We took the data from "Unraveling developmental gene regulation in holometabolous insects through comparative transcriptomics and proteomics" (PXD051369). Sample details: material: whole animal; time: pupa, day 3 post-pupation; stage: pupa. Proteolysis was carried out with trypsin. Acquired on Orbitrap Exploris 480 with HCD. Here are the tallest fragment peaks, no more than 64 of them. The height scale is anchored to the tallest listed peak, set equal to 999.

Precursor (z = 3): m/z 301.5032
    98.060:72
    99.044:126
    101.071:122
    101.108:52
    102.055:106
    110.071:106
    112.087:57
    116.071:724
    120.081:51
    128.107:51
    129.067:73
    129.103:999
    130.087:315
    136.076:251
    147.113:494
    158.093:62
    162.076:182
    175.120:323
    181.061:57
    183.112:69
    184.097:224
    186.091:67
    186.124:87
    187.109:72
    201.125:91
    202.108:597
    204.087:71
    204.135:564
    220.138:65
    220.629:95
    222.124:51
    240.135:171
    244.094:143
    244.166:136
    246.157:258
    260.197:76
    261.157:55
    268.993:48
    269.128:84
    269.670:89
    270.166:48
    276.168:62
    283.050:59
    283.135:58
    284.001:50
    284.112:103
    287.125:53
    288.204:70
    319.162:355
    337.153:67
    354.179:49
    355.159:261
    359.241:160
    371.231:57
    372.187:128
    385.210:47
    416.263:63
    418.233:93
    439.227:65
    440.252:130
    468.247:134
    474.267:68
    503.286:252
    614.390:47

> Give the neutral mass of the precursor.
901.488 Da, the result of (m/z minus 1.00728) times 3.

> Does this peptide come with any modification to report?
Modifications to report: none.

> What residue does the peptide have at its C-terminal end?
Lysine, K.

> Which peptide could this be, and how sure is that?
QKDIVDGK - high

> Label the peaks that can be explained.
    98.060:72 ?
    99.044:126 ?
    101.071:122 a1
    101.108:52 imm(K)
    102.055:106 ?
    110.071:106 ?
    112.087:57 ?
    116.071:724 ?
    120.081:51 ?
    128.107:51 ?
    129.067:73 ?
    129.103:999 y1-H2O
    130.087:315 y1-NH3
    136.076:251 ?
    147.113:494 y1
    158.093:62 ?
    162.076:182 ?
    175.120:323 ?
    181.061:57 ?
    183.112:69 ?
    184.097:224 ?
    186.091:67 ?
    186.124:87 y2-H2O
    187.109:72 y2-NH3
    201.125:91 ?
    202.108:597 ?
    204.087:71 ?
    204.135:564 y2
    220.138:65 ?
    220.629:95 ?
    222.124:51 ?
    240.135:171 b2-NH3
    244.094:143 ?
    244.166:136 ?
    246.157:258 ?
    260.197:76 ?
    261.157:55 ?
    268.993:48 ?
    269.128:84 ?
    269.670:89 ?
    270.166:48 ?
    276.168:62 ?
    283.050:59 ?
    283.135:58 ?
    284.001:50 ?
    284.112:103 ?
    287.125:53 ?
    288.204:70 ?
    319.162:355 y3
    337.153:67 ?
    354.179:49 b3-H2O
    355.159:261 b3-NH3
    359.241:160 ?
    371.231:57 ?
    372.187:128 b3
    385.210:47 internal IVDG
    416.263:63 ?
    418.233:93 y4
    439.227:65 ?
    440.252:130 ?
    468.247:134 b4-NH3
    474.267:68 ?
    503.286:252 ?
    614.390:47 ?

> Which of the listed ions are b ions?
b3.